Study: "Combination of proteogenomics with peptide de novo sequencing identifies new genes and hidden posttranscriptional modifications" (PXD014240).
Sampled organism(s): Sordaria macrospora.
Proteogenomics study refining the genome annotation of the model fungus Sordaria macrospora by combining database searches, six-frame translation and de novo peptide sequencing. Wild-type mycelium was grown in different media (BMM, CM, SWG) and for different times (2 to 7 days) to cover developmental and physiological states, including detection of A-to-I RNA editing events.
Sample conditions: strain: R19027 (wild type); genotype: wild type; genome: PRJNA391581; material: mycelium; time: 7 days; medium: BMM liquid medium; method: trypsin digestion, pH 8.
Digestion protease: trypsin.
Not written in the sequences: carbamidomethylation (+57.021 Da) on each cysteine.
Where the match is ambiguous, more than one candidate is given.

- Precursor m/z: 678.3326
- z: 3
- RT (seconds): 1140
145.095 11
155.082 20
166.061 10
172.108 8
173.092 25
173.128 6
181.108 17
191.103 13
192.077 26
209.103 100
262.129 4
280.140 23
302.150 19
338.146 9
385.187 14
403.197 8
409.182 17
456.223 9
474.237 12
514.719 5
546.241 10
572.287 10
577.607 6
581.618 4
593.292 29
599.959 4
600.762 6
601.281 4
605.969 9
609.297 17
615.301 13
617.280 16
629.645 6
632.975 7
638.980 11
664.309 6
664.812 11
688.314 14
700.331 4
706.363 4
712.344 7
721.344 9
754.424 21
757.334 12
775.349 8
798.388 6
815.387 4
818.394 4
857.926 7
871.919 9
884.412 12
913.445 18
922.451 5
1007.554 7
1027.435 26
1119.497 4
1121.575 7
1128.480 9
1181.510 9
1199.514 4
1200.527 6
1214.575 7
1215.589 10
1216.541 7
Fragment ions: 155.082 -> internal PG, 173.092 -> y2-18, 181.108 -> a2, 191.103 -> y2, 209.103 -> b2, 262.129 -> b3-18, 280.140 -> b3, 302.150 -> internal PGF, 338.146 -> internal HAE, 403.197 -> internal PGFT, 409.182 -> b4, 474.237 -> internal PGFTA, 546.241 -> b5, 593.292 -> y6, 617.280 -> b6, 664.309 -> b13^2, 688.314 -> b7, 712.344 -> b14-17^2, 757.334 -> b8-18, 775.349 -> b8, 1027.435 -> b10, 1121.575 -> y11, 1128.480 -> b11, 1181.510 -> b12-18, 1199.514 -> b12
Proposed sequence: AHAEHAASHDTAKLPGFTAT
Reliability: 99%
Modifications: none | Chemical formula: C88H133N27O29 | Precursor error: -0.1 ppm | Share of listed intensity explained: 56% | Bonds covered: 14 of 19 | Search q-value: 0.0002 | Observed mass: 2031.976 Da | Order not fixed by the main ion series: A1-H2, P15-T18, A19-T20